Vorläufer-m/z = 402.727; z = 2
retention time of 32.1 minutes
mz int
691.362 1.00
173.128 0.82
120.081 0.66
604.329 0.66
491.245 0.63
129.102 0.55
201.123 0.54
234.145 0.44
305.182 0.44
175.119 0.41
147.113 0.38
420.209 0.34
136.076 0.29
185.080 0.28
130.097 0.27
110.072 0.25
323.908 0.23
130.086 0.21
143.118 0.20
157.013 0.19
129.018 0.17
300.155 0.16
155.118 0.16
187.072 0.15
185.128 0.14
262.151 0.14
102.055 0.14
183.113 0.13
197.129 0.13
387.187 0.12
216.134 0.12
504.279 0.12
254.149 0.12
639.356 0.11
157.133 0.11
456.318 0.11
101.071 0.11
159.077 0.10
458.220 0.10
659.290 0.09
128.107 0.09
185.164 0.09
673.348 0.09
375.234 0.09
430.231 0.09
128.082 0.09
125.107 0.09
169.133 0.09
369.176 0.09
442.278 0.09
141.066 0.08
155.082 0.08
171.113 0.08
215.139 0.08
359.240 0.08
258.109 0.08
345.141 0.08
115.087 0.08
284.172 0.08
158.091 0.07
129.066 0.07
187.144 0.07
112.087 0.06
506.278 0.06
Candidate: LSLADASK
Probability: 0.99
Alternatives: none
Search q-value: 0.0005
Measured neutral mass: 803.439 Da
Residues whose order the peaks leave open: none
Marked peaks: y1-H2O+ (129.102), y1-NH3+ (130.086), int. AS-H2O (141.066), y1+ (147.113), int. LA-CO (157.133), int. AS (159.077), a2+ (173.128), b2-H2O+ (183.113), int. LA (185.128), int. AD (187.072), b2+ (201.123), y2-H2O+ (216.134), y2+ (234.145), int. ADA (258.109), int. LAD (300.155), y3+ (305.182), int. ADAS (345.141), int. SLAD (387.187), y4+ (420.209), y5+ (491.245), y6+ (604.329), y7-H2O+ (673.348), y7+ (691.362)

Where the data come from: Source species: Drosophila melanogaster. Cleavage enzyme: trypsin. The measurements used Q Exactive as the mass spectrometer and HCD for fragmentation.